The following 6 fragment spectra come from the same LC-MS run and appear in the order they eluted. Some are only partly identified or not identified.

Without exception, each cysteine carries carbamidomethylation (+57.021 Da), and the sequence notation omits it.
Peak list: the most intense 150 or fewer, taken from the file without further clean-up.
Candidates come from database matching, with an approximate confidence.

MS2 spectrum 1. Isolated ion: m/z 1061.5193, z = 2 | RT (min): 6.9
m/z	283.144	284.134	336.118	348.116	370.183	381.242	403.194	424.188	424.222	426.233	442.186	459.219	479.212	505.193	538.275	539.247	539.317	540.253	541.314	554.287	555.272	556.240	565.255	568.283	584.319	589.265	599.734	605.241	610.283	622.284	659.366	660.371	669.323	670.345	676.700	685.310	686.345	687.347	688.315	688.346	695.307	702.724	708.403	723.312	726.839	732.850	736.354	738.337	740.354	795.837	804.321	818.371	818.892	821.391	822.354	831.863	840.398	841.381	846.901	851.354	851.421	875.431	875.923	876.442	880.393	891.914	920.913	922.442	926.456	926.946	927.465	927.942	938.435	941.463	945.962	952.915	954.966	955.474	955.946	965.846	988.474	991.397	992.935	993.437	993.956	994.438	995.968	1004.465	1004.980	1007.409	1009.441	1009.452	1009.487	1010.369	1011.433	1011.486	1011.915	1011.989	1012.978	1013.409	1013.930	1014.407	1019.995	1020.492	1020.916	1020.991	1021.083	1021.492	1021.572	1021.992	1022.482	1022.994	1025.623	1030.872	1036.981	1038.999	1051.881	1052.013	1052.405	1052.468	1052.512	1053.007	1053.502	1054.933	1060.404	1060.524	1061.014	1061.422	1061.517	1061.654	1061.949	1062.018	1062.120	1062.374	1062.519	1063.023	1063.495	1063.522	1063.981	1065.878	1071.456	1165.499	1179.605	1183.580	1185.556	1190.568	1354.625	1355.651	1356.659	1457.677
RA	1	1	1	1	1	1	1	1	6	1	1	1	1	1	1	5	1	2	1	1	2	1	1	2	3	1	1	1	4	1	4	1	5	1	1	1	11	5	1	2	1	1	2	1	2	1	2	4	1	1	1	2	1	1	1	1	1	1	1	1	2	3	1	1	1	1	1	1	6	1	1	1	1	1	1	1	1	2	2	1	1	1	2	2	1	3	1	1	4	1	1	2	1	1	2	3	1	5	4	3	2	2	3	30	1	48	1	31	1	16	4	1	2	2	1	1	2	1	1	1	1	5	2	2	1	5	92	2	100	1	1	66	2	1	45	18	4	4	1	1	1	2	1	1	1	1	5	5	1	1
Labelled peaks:
424.222  y3
426.233  b4
539.247  y4
540.253  y4 M+1
555.272  b5
610.283  y5
669.323  b6
738.337  y6
891.914  y16^2
955.946  y17^2
995.968  y18-NH3^2
1004.465  y18^2
1009.487  b10
1052.013  precursor-H2O^2
1052.512  precursor-H2O^2 M+1
1061.014  precursor^2
1061.517  precursor^2 M+1
1062.018  precursor^2 M+2
1062.519  precursor^2 M+3
1183.580  y10
1355.651  y12
1356.659  y12 M+1
ID: IPQSENPATAFQVQAN(deam)NYK picked at isotope +1
Est. probability: 45%
Next best: none in contention

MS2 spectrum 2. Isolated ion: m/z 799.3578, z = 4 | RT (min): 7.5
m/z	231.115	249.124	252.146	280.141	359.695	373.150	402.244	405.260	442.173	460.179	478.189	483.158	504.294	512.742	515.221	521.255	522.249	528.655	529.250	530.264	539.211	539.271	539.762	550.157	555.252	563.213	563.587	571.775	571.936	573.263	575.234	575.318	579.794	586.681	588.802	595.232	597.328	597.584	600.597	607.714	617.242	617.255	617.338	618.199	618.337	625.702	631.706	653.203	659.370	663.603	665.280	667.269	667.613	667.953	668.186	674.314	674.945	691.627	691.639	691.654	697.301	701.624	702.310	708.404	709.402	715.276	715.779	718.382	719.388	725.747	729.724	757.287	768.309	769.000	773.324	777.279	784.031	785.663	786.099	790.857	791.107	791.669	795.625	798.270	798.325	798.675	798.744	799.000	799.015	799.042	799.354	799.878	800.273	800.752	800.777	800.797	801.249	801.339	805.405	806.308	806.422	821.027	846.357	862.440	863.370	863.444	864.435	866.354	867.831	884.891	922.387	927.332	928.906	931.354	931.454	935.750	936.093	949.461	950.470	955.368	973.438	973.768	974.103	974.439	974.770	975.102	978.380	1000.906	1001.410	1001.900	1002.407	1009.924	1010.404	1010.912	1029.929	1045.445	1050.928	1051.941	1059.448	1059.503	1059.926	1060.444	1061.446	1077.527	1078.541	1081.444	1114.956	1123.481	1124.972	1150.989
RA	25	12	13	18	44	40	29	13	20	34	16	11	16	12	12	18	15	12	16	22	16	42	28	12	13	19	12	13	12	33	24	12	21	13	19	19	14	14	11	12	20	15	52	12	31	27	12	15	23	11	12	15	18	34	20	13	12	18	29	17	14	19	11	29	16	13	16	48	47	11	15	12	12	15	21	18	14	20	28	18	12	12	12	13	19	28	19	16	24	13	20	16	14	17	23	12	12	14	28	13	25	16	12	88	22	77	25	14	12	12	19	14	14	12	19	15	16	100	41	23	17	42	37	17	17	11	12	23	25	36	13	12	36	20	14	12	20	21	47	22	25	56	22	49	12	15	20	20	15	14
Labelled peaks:
249.124  a2
252.146  y4^2
359.695  y6^2
373.150  b3-H2O
402.244  y3
460.179  b4-H2O
478.189  b4
530.264  y10-H2O^2
539.271  y10^2
573.263  b5-H2O
579.794  y11-H2O^2
588.802  y11^2
597.328  int. PDATLV
617.338  y5
618.337  y5 M+1
674.314  b6-H2O
718.382  y6
799.354  precursor^4
805.405  y7
862.440  y8
863.444  y8 M+1
931.454  y9-H2O
949.461  y9
950.470  y9 M+1
973.438  y26^3
973.768  y26^3 M+1
974.103  y26^3 M+2
974.439  y26^3 M+3
1000.906  b17-H2O^2
1001.410  b17-H2O^2 M+1
1009.924  b17^2
1050.928  b18-NH3^2
1059.448  b18^2
1059.503  y10-H2O
1077.527  y10
1114.956  b19-NH3^2
1123.481  b19^2
ID: EFNSITCENEMKPDATLVQSGSTNTNIR and a calcium ion in place of two protons (+37.947 Da), position not fixed by the fragments
Est. probability: 40%
Next best: none in contention

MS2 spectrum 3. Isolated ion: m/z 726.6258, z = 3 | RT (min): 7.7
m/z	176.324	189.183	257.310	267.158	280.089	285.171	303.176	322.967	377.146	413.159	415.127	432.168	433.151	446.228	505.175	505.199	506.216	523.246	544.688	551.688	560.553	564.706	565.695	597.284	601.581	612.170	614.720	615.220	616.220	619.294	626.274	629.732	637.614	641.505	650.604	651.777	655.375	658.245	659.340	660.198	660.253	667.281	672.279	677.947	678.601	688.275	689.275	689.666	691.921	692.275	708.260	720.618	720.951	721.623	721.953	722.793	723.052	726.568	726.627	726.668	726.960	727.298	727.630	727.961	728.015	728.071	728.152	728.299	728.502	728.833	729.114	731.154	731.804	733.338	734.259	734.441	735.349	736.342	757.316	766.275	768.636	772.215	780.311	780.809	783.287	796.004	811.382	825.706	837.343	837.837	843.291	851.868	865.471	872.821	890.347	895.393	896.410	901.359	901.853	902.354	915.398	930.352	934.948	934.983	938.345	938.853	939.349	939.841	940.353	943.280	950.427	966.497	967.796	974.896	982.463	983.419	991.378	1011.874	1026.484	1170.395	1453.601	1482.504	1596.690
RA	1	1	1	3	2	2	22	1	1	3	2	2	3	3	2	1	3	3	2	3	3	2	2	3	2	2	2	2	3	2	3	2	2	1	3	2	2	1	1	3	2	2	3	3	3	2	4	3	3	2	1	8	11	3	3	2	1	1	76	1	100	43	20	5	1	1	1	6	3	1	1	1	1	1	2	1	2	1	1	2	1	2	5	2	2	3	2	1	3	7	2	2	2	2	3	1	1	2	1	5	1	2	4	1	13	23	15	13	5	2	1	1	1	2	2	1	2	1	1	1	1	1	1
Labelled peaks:
303.176  y2
377.146  b3
505.199  b4
688.275  y17^3
720.618  precursor-H2O^3
720.951  precursor-H2O^3 M+1
726.627  precursor^3
726.960  precursor^3 M+1
727.298  precursor^3 M+2
727.630  precursor^3 M+3
735.349  y6
772.215  b6
837.343  y14^2
901.359  y15^2
901.853  y15^2 M+1
943.280  b8
950.427  y8
974.896  y16^2
ID: DNFQDNGNWVSQSVMDQR and a calcium ion in place of two protons (+37.947 Da), position not fixed by the fragments
Est. probability: 40%
Next best: none in contention

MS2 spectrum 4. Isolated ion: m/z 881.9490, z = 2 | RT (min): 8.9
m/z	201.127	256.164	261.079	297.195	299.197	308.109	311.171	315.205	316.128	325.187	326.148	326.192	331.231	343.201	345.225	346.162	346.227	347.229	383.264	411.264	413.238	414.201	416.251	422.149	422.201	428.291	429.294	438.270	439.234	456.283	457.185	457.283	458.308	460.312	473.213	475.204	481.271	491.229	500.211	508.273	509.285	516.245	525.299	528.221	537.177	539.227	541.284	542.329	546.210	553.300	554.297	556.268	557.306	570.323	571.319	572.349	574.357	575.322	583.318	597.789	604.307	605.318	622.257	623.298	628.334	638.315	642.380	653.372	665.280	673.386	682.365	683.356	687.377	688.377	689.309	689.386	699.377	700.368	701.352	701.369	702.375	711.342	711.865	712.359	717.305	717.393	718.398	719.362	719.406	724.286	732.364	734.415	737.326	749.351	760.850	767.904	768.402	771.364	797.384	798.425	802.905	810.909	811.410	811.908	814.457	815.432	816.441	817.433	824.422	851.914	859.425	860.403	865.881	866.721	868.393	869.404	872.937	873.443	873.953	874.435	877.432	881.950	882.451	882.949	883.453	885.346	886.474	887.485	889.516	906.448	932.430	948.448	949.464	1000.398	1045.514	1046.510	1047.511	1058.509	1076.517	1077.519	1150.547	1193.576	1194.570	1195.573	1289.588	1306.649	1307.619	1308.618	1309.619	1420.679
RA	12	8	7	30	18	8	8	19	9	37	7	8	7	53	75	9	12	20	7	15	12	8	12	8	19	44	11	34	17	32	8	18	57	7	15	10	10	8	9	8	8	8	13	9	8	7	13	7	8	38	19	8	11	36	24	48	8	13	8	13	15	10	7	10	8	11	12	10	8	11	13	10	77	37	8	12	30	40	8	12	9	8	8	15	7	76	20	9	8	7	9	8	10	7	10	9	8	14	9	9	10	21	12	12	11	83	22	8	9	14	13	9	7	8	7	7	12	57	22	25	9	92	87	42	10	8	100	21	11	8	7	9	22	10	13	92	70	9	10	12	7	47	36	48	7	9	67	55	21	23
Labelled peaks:
308.109  int. FC
315.205  a4
325.187  b4-H2O
326.192  b4-H2O M+1
343.201  b4
345.225  y3
346.227  y3 M+1
414.201  int. N(deam)NIA
422.149  int. NFC
438.270  b5-H2O
456.283  b5
457.283  b5 M+1
458.308  y4
542.329  a6
553.300  b6-NH3
570.323  b6
572.349  y5
687.377  y6
688.377  y6 M+1
689.386  y6 M+2
699.377  b7-H2O
700.368  b7-NH3
701.369  b7-NH3 M+1
702.375  b7-NH3 M+2
717.393  b7
718.398  b7 M+1
719.406  b7 M+2
798.425  y7-NH3
810.909  y14^2
811.410  y14^2 M+1
811.908  y14^2 M+2
815.432  y7
816.441  y7 M+1
859.425  b8-H2O
860.403  b8-NH3
872.937  precursor-H2O^2
873.443  precursor-NH3^2
873.953  precursor-NH3^2 M+1
877.432  b8
881.950  precursor^2
882.451  precursor^2 M+1
882.949  precursor^2 M+2
883.453  precursor^2 M+3
886.474  y8
887.485  y8 M+1
948.448  b9
1046.510  y9
1047.511  y9 M+1
1058.509  b10-H2O
1076.517  b10
1077.519  b10 M+1
1193.576  y10
1194.570  y10 M+1
1195.573  y10 M+2
1307.619  y11
1308.618  y11 M+1
1309.619  y11 M+2
1420.679  y12
ID: AASILNFCAQN(deam)NIAVR
Est. probability: 85%
Next best: AASILNFCAQNN(deam)IAVR - 15%
These differ only in where the modification sits.
Molecular formula: C75H123N23O24S
Mass error: +0.1 ppm
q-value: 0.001

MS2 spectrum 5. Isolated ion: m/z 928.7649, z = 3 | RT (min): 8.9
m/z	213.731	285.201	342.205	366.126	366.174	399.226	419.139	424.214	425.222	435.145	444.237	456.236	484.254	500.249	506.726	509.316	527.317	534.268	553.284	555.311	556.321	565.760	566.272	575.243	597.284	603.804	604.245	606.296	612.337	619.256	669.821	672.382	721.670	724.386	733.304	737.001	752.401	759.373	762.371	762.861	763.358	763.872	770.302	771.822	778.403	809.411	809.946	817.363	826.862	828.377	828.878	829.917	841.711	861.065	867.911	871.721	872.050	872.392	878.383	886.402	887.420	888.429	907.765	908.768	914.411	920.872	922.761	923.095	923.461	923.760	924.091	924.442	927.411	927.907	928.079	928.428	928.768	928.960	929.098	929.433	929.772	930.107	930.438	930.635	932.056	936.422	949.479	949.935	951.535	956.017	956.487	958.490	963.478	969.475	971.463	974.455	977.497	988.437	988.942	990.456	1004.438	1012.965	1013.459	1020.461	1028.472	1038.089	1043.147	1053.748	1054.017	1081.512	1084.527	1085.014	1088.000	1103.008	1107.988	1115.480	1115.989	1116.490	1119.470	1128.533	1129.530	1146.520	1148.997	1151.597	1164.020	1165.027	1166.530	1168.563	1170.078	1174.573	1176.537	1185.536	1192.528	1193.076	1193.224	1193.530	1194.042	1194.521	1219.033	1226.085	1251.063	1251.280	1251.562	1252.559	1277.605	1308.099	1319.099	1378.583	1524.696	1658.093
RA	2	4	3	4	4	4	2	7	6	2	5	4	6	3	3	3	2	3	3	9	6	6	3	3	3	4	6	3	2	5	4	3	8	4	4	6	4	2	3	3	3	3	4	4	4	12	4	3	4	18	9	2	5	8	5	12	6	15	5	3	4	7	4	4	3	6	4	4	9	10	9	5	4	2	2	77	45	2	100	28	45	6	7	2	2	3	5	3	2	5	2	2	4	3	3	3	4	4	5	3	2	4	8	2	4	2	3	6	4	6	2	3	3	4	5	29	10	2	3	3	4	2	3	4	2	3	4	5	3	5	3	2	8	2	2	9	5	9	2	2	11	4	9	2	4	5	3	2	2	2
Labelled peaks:
399.226  b4
424.214  y3
456.236  b5
527.317  a6
534.268  y4-H2O
555.311  b6
603.804  b12-H2O^2
612.337  b7
669.821  b13^2
759.373  b8
762.861  b15^2
763.358  b15^2 M+1
771.822  y14-NH3^2
809.411  y7
828.377  b16^2
828.878  b16^2 M+1
871.721  y24^3
872.050  y24^3 M+1
872.392  y24^3 M+2
887.420  b9
888.429  b9 M+1
914.411  b18^2
922.761  precursor-NH3^3
923.095  precursor-NH3^3 M+1
928.428  precursor^3
928.768  precursor^3 M+1
929.098  precursor^3 M+2
929.433  precursor^3 M+3
956.487  y8
974.455  b10
1004.438  y18-NH3^2
1012.965  y18^2
1013.459  y18^2 M+1
1107.988  b22-NH3^2
1128.533  y10
1129.530  y10 M+1
1319.099  b25^2
1524.696  b15
ID: GLLDGVGM(ox)QSHINADMN(deam)GFSGIQNYK picked at isotope +1
Est. probability: 55%
Next best: GLLDGVGM(ox)QSHIN(deam)ADMN(deam)GFSGIQNYK - 10%

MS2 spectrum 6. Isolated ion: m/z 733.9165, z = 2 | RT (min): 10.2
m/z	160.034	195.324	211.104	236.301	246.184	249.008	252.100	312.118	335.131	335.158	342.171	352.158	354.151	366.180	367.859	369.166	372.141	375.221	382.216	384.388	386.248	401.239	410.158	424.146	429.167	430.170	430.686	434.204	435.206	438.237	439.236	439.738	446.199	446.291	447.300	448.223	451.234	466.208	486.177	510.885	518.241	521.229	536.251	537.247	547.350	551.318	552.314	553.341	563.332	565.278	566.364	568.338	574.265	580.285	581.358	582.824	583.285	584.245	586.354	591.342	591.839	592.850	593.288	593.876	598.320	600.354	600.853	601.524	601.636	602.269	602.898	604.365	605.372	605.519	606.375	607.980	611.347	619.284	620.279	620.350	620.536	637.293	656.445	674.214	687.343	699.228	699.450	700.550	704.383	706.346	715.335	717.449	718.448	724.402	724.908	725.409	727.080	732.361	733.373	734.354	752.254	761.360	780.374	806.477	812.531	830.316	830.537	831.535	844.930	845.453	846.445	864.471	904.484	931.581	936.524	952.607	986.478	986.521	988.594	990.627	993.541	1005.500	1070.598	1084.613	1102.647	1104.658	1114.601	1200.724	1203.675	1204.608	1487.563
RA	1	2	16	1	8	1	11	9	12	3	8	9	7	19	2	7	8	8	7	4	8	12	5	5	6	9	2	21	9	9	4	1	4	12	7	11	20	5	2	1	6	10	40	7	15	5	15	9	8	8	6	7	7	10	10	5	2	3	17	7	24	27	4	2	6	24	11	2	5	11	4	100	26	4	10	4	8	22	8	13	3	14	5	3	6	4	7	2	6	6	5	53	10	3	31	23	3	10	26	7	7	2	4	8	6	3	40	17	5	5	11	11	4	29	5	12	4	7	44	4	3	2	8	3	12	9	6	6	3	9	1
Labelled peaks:
211.104  b2
246.184  y2
252.100  int. N(-nh3)GP
401.239  int. TLSV
446.291  y4
518.241  b6-H2O
536.251  b6
547.350  y5
586.354  y6-H2O
591.342  y12-H2O^2
591.839  y12-NH3^2
600.354  y12^2
600.853  y12^2 M+1
604.365  y6
605.372  y6 M+1
606.375  y6 M+2
619.284  b7-H2O
620.279  b7-NH3
620.350  y13-NH3^2
637.293  b7
699.450  y7-H2O
717.449  y7
718.448  y7 M+1
724.908  precursor-H2O^2
725.409  precursor-H2O^2 M+1
812.531  y8-H2O
830.537  y8
831.535  y8 M+1
845.453  b9-H2O
846.445  b9-NH3
931.581  y9
988.594  y10
1084.613  y11-H2O
1102.647  y11
1204.608  b13-NH3
ID: LN(-nh3)GPNGTLIGTLSVK
Est. probability: 45%
Next best: LNGPN(-nh3)GTLIGTLSVK - 20%
These differ only in where the modification sits.

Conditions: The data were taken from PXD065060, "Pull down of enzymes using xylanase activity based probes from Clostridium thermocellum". Taxonomy: Acetivibrio thermocellus DSM 2360. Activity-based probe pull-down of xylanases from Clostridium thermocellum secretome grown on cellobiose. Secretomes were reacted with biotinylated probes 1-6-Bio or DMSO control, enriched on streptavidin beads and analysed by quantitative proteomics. Experimental condition: strain: DSM 2360; material: secretome; medium: MTC medium with cellobiose. Digestion protease: trypsin. Instrument: timsTOF HT.